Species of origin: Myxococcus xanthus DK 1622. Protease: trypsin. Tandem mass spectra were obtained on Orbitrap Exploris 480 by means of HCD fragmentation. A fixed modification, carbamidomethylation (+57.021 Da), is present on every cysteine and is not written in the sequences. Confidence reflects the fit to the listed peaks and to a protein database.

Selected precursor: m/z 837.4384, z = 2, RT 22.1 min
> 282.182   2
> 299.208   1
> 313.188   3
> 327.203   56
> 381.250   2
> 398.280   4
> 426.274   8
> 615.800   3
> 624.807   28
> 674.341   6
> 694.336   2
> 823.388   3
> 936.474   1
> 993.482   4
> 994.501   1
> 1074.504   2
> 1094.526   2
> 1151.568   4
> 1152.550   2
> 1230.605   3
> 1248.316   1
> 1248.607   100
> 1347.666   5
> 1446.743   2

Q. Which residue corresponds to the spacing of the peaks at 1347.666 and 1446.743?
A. Spacing 99.077 -> valine (V), residue mass 99.068.

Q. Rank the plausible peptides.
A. INVVPGTGIETTTTDR
Estimated probability: 0.99

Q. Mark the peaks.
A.
694.336	y6
823.388	y7
936.474	y8
993.482	y9
1094.526	y10
1151.568	y11
1248.607	y12
624.807	y12^2
1347.666	y13
674.341	y13^2
1446.743	y14
327.203	b3
426.274	b4
1230.605	y12-H2O
615.800	y12-H2O^2
299.208	a3
313.188	internal NVV

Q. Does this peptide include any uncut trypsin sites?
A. None present.

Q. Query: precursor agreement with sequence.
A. m/z calculated: 837.4389. Resulting error: -0.6 ppm.

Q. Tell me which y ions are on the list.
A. y6, y7, y8, y9, y10, y11, y12, y13 and y14.

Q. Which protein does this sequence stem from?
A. Type 4 pilus biogenesis operon protein (MXAN_0360, Q1DFD9), residues 205 to 220.